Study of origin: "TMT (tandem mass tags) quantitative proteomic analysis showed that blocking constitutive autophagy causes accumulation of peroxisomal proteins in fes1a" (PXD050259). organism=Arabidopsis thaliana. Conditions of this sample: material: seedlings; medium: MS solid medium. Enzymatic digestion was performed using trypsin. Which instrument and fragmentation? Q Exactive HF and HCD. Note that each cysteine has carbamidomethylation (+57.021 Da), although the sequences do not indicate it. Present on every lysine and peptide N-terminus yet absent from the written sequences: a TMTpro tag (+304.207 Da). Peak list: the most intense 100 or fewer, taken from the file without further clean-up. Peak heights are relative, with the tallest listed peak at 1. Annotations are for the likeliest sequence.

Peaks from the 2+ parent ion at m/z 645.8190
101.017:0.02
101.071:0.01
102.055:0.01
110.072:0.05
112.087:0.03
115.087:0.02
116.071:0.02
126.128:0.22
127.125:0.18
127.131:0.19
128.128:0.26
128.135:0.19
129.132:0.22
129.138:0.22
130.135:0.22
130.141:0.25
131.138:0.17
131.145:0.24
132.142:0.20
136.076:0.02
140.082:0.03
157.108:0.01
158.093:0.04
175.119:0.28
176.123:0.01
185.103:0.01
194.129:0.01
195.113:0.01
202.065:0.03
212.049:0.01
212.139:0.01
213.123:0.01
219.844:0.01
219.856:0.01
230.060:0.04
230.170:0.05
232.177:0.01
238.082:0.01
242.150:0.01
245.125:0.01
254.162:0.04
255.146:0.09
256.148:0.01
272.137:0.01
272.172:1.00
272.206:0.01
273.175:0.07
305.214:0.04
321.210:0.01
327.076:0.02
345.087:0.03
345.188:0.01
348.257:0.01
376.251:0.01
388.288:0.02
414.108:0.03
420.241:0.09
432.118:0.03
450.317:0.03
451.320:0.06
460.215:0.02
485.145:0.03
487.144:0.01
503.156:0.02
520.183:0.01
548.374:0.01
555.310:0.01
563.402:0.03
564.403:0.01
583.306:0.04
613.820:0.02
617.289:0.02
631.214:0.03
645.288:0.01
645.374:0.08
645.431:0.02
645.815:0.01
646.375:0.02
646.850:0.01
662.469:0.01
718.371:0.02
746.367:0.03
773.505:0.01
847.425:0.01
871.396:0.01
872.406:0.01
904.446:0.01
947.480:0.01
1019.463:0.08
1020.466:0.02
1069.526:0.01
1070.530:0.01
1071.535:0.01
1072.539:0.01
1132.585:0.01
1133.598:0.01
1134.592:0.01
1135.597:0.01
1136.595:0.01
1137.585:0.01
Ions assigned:
* 175.119 = y1
* 272.172 = y2
* 871.396 = y7
* 420.241 = b1
* 583.306 = b2
* 746.367 = b3
* 1019.463 = b6
* 157.108 = y1-H2O
* 158.093 = y1-NH3
* 254.162 = y2-H2O
* 255.146 = y2-NH3
* 555.310 = a2
* 718.371 = a3
* 645.815 = parent++
* 112.087 = imm(R-NH3)
* 136.076 = imm(Y)
* 305.214 = tag ion
* 126.128 = reporter
* 127.125 = reporter
* 127.131 = reporter
* 128.128 = reporter
* 128.135 = reporter
* 129.132 = reporter
* 129.138 = reporter
* 130.135 = reporter
* 130.141 = reporter
* 131.138 = reporter
* 131.145 = reporter
* 132.142 = reporter
* 176.123 = y1 13C
* 256.148 = y2-NH3 13C
* 273.175 = y2 13C
* 872.406 = y7 13C
* 1020.466 = b6 13C
Match: DYYTGDPR, good
Modifications: only the fixed ones; Chemical formula: C51[13C]7H84N12[15N]2O19; Precursor mass error: +1.7 ppm; Matched intensity: 80%; Bond coverage: 5 of 7; Residues the ladder does not order: T4-D6